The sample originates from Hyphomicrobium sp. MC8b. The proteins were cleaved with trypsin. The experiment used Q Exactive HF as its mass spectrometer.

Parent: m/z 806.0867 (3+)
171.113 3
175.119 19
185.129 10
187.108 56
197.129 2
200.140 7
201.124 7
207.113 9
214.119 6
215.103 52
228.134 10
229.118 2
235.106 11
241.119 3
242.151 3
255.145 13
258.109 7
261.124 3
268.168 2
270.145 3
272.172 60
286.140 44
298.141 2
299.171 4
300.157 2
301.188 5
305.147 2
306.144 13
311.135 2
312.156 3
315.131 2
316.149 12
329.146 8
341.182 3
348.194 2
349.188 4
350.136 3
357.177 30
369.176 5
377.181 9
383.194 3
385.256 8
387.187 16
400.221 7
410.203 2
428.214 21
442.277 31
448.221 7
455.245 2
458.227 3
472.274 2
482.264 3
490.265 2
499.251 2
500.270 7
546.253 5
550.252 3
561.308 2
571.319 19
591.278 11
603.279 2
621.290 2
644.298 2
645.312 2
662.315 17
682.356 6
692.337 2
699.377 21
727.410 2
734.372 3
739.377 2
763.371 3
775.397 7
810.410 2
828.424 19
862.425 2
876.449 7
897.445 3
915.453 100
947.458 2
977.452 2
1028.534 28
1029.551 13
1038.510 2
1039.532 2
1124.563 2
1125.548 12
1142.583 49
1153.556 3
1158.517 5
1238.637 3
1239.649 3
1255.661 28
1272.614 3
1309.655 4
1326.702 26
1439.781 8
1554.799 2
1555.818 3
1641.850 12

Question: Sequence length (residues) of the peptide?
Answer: Its length is 23 residues.

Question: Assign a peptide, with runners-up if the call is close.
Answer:
  DIAAAYGISDIALNISEQEGLPR, 0.98

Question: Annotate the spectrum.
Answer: 171.113 int. GI; 175.119 y_1; 185.129 int. IA; 200.140 int. LN-28; 201.124 a_2; 207.113 int. AY-28; 214.119 int. AAA; 228.134 int. LN; 229.118 b_2; 235.106 int. AY; 255.145 y_2-17; 258.109 int. EQ; 268.168 int. GLP; 272.172 y_2; 298.141 int. ISD-18; 299.171 int. ALN; 300.157 b_3; 306.144 int. AAY; 315.131 int. QEG; 316.149 int. ISD; 341.182 y_6-18^2+; 377.181 int. AAAY; 385.256 y_3; 387.187 int. SDIA; 428.214 int. QEGL; 442.277 y_4; 458.227 y_8^2+; 571.319 y_5; 644.298 b_7-18; 662.315 b_7; 682.356 y_6-17; 699.377 y_6; 775.397 b_8; 810.410 y_7-18; 828.424 y_7; 862.425 b_9; 897.445 y_8-18; 915.453 y_8; 977.452 b_10; 1028.534 y_9; 1124.563 y_10-18; 1125.548 y_10-17; 1142.583 y_10; 1238.637 y_11-17; 1239.649 y_11-17 13C; 1255.661 y_11; 1326.702 y_12; 1439.781 y_13; 1554.799 y_14; 1641.850 y_15

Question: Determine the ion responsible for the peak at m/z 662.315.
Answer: At m/z 662.315: b_7, corresponding to the first 7 residues (DIAAAYG), charge 1+.

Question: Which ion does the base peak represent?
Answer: The peak at m/z 915.453 is the ion y_8, which here means the last 8 residues (SEQEGLPR), charge 1+.

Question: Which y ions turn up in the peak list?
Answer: y1, y2, y3, y4, y5, y6, y7, y8, y9, y10, y11, y12, y13, y14 and y15.

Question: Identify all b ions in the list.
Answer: b2, b3, b7, b8, b9 and b10.